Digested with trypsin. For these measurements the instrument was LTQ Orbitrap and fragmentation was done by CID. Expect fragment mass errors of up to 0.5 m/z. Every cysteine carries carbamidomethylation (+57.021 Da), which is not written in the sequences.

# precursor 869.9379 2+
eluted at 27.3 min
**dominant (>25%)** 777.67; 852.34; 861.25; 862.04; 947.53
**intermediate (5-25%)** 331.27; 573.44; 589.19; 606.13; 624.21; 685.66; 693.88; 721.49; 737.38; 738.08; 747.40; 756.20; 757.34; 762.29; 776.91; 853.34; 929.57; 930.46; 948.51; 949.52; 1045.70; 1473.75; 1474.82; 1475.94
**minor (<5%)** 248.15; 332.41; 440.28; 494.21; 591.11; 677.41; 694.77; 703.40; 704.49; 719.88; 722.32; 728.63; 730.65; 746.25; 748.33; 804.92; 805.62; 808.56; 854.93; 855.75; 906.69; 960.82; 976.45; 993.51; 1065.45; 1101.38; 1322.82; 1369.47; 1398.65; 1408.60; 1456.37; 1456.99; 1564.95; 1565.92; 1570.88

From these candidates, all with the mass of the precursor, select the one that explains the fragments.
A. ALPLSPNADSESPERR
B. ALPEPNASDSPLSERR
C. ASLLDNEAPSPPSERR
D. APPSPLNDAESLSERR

Answer D: APPSPLNDAESLSERR. Ion matches (b and y): 5 for A, 5 for B, 4 for C and 11 for D.

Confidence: 99%
Annotated peaks: y2 331.27, y6 747.40, y8 947.53, y12^2 693.88, y13 1473.75, y13^2 737.38, y14 1570.88, b7 677.41, b14 1408.60, b15 1564.95, y8-H2O 929.57, y14-H2O^2 776.91, b3-H2O 248.15, parent-H2O^2 861.25, y6 M+1 748.33, y8 M+1 948.51, y13 M+1 1474.82